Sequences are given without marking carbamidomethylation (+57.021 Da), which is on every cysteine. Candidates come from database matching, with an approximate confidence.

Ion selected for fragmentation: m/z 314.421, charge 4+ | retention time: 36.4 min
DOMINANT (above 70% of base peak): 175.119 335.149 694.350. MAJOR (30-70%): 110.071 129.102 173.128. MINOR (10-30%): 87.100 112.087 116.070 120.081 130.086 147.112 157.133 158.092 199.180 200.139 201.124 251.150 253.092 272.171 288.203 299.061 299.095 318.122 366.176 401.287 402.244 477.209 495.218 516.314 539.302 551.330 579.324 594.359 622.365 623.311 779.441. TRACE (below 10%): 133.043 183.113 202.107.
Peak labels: y1+ = 175.119, y2+ = 335.149, b2+ = 200.139, b5+ = 579.324, b6+ = 694.350, y1-NH3+ = 158.092, y2-NH3+ = 318.122, b2-NH3+ = 183.113, a5+ = 551.330, internal-LH = 251.150, internal-HD = 253.092, internal-LHD = 366.176, internal-ELHD = 495.218, imm(H) = 110.071, imm(R-NH3) = 112.087, imm(C(cam)) = 133.043
Candidate: AKELHDLICR
Match confidence: 98%
Theoretical neutral mass: 1253.6550 Da | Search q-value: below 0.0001

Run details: Origin (species): Schistosoma mansoni. Experimental condition: material: male head; time: adult, 45 days after mouse infection; sex: male. The digest was prepared with trypsin.